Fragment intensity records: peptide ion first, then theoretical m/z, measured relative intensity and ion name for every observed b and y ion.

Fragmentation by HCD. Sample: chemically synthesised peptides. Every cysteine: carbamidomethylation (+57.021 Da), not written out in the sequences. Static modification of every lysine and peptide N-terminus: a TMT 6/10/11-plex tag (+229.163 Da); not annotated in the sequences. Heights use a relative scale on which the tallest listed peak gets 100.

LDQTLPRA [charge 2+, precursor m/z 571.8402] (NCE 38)
-----
343.209 : 26.3 "y3"
343.254 : 26.3 "b1"
456.293 : 10.5 "y4"
458.281 : 100.0 "b2"
527.316 : 31.6 "b7++"
557.341 : 10.5 "y5"
586.340 : 31.6 "b3"
685.399 : 84.2 "y6"
687.387 : 73.7 "b4"
800.472 : 68.4 "b5"
-----

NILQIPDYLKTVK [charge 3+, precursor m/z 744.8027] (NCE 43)
-----
344.213 : 100.0 "b1"
376.276 : 47.0 "y1"
457.297 : 71.0 "b2"
467.328 : 9.0 "y4++"
475.344 : 19.0 "y2"
523.871 : 7.0 "y5++"
570.381 : 55.0 "b3"
576.392 : 26.0 "y3"
605.402 : 38.0 "y6++"
662.916 : 2.0 "y7++"
698.440 : 78.0 "b4"
711.442 : 25.0 "y8++"
767.984 : 5.0 "y9++"
811.524 : 23.0 "b5"
829.008 : 3.0 "b10++"
832.013 : 1.0 "y10++"
888.555 : 2.0 "y11++"
933.650 : 6.0 "y4"
1023.604 : 6.0 "b7"
1046.734 : 1.0 "y5"
1209.797 : 2.0 "y6"
1324.824 : 1.0 "y7"
1421.877 : 7.0 "y8"
-----

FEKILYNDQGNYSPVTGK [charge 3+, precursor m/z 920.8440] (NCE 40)
-----
365.737 : 2.0 "y5++"
376.276 : 30.0 "y1"
377.239 : 14.0 "b1"
432.273 : 34.0 "b3++"
433.297 : 58.0 "y2"
488.815 : 37.0 "b4++"
506.281 : 23.0 "b2"
534.345 : 100.0 "y3"
545.357 : 36.0 "b5++"
626.889 : 16.0 "b6++"
633.413 : 21.0 "y4"
683.910 : 18.0 "b7++"
730.466 : 95.0 "y5"
741.424 : 61.0 "b8++"
805.453 : 10.0 "b9++"
817.498 : 33.0 "y6"
833.964 : 13.0 "b10++"
863.539 : 30.0 "b3"
890.985 : 17.0 "b11++"
972.517 : 3.0 "b12++"
976.623 : 24.0 "b4"
980.561 : 9.0 "y7"
1089.707 : 16.0 "b5"
1094.604 : 5.0 "y8"
1151.626 : 6.0 "y9"
1252.771 : 7.0 "b6"
1279.684 : 2.0 "y10"
1366.813 : 4.0 "b7"
1481.840 : 7.0 "b8"
-----

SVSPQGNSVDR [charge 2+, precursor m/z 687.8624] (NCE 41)
-----
175.119 : 100.0 "y1"
290.146 : 6.0 "y2"
317.202 : 47.0 "b1"
389.214 : 3.0 "y3"
416.271 : 40.0 "b2"
476.246 : 8.0 "y4"
503.303 : 63.0 "b3"
647.311 : 10.0 "y6"
728.414 : 18.0 "b5"
775.369 : 3.0 "y7"
785.435 : 11.0 "b6"
872.422 : 35.0 "y8"
899.478 : 11.0 "b7"
959.454 : 29.0 "y9"
986.510 : 10.0 "b8"
1058.522 : 20.0 "y10"
1085.579 : 3.0 "b9"
1200.606 : 22.0 "b10"
-----

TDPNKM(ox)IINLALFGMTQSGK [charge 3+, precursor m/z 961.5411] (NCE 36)
-----
331.218 : 6.0 "b1"
376.276 : 32.0 "y1"
433.297 : 30.0 "y2"
446.245 : 100.0 "b2"
507.803 : 9.0 "b5++"
520.329 : 52.0 "y3"
581.321 : 19.0 "b6++"
637.863 : 23.0 "b7++"
648.388 : 33.0 "y4"
694.405 : 22.0 "b8++"
749.435 : 59.0 "y5"
751.426 : 60.0 "b9++"
807.968 : 39.0 "b10++"
843.487 : 60.0 "b11++"
880.476 : 24.0 "y6"
900.029 : 22.0 "b12++"
937.497 : 94.0 "y7"
973.563 : 6.0 "b13++"
1002.074 : 9.0 "b14++"
1084.566 : 77.0 "y8"
1197.650 : 44.0 "y9"
1219.189 : 9.0 "y18++"
1268.687 : 29.0 "y10"
1381.771 : 9.0 "y11"
1495.814 : 16.0 "y12"
1608.898 : 7.0 "y13"
-----

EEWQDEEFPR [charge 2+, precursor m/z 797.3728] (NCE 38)
-----
175.119 : 54.1 "y1"
272.172 : 74.3 "y2"
359.213 : 74.3 "b1"
419.240 : 86.5 "y3"
488.255 : 94.6 "b2"
548.283 : 44.6 "y4"
674.335 : 32.4 "b3"
677.325 : 100.0 "y5"
792.352 : 13.5 "y6"
802.393 : 29.7 "b4"
917.420 : 72.9 "b5"
920.411 : 10.8 "y7"
1046.463 : 31.1 "b6"
1106.490 : 25.7 "y8"
1175.505 : 40.6 "b7"
1235.533 : 14.9 "y9"
1322.574 : 9.5 "b8"
-----

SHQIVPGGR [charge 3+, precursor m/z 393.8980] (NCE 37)
-----
175.119 : 22.0 "y1"
193.611 : 13.0 "y4++"
227.634 : 13.0 "b2++"
232.140 : 3.0 "y2"
289.162 : 14.0 "y3"
291.664 : 82.0 "b3++"
317.202 : 21.0 "b1"
348.206 : 3.0 "b4++"
386.215 : 100.0 "y4"
454.261 : 87.0 "b2"
485.283 : 22.0 "y5"
582.320 : 35.0 "b3"
598.367 : 11.0 "y6"
695.404 : 4.0 "b4"
-----